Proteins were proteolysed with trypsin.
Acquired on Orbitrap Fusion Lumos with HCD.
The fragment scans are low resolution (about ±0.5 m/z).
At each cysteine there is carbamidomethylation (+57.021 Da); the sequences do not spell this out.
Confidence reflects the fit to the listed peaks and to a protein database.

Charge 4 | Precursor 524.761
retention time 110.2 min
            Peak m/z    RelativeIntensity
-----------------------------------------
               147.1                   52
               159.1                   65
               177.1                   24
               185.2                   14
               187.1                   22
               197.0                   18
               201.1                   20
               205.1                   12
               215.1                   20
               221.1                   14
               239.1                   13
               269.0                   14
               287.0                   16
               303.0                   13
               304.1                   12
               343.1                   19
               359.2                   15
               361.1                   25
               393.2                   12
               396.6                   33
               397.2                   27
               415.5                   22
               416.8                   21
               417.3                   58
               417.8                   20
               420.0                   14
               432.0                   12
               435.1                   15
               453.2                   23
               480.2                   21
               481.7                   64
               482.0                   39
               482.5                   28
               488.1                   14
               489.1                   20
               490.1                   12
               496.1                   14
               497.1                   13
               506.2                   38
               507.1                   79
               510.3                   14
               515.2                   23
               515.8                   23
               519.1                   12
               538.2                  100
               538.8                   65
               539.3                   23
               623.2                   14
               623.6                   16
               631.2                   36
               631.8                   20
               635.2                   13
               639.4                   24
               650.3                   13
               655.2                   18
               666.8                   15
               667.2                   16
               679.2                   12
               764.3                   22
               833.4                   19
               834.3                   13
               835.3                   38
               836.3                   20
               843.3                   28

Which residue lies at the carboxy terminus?
R (arginine).

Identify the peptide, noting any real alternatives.
DLKDYEAWLGIHDVHER
How sure: 0.99

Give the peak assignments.
159.1 immonium W
201.1 a2
396.6 y6²⁺
481.7 y8²⁺
538.2 y9²⁺
631.2 y10²⁺
635.2 b5
655.2 y5
666.8 y11²⁺
764.3 b6
835.3 b7
836.3 b7 M+1